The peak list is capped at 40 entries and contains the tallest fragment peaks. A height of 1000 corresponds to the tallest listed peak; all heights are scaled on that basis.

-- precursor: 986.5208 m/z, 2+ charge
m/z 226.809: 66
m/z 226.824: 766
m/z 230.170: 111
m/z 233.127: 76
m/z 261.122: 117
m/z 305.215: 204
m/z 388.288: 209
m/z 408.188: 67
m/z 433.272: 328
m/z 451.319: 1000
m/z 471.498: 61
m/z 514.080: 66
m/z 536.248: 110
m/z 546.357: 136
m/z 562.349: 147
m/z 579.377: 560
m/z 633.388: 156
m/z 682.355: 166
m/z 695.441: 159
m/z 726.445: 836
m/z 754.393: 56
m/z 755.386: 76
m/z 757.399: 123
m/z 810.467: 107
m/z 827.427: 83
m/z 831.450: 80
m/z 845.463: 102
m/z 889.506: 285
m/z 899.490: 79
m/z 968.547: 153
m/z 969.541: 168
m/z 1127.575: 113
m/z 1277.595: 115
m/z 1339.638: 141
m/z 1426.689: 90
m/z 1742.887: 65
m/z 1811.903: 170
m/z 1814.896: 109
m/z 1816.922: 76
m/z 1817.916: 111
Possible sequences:
#1 (+304.21)-QISPDMADDLMK(+304.21)	very strong
Theoretical neutral mass: 1971.0302 Da
Precursor mass error: -1.6 ppm
Share of listed intensity explained: 35%
Cleavages seen: 7 of 11
Taxon: Bdellovibrio bacteriovorus
Annotation:
305.215 intact tag
433.272 b1
451.319 y1
546.357 b2
633.388 b3
695.441 y3
810.467 y4
845.463 b5
1127.575 y7
1277.595 b9
1339.638 y9
1426.689 y10

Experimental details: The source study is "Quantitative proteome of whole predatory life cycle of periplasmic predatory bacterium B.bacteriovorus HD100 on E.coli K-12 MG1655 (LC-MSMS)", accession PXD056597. Source species: Bdellovibrio bacteriovorus HD100. Recorded for this sample: strain: HD100 and K-12 MG1655; material: cell pellet; genotype: wild type; medium: Ca/HEPES buffer. Proteins were digested with trypsin. Mass spectrometer used: Orbitrap Fusion Lumos.